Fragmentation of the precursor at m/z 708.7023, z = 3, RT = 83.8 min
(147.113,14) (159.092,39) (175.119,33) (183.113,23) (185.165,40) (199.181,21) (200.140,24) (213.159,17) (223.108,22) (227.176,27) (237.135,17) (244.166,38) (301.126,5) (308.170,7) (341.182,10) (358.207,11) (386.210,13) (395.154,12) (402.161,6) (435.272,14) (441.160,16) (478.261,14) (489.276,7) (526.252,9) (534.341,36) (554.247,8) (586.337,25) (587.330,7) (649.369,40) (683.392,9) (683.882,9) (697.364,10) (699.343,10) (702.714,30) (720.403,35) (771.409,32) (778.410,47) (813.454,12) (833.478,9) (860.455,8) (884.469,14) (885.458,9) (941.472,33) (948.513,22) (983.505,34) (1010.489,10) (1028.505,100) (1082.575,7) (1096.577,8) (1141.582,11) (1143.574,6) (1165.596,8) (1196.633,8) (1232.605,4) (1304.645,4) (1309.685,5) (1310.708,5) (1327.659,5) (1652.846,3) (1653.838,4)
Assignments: 175.12 y1, 435.27 y3, 534.34 y4, 649.37 y5, 778.41 y6, 941.47 y7, 1028.51 y8, 1141.58 y9, 1327.66 y10, 213.16 b2, 683.39 b6, 983.51 b8, 1010.49 y8-H2O, 185.17 a2, 199.18 int IL-CO, 227.18 int IL, 308.17 int LGH, 159.09 imm W
Leading candidate: VILGHYNWLSYEDVFIR
Conf.: near certain
Runners-up: n/a
Elemental formula: C102H146N24O26; Calculated monoisotopic mass: 2123.0840 Da; Mass error: +0.5 ppm; Bond coverage: 11 of 16; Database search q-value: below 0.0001

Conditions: Organism: Mus musculus. The sample: material: nuclear extract; extract: GFP-trap immunoprecipitate. Digest: trypsin. The instrument in this experiment was Q Exactive HF-X; ions were fragmented by HCD.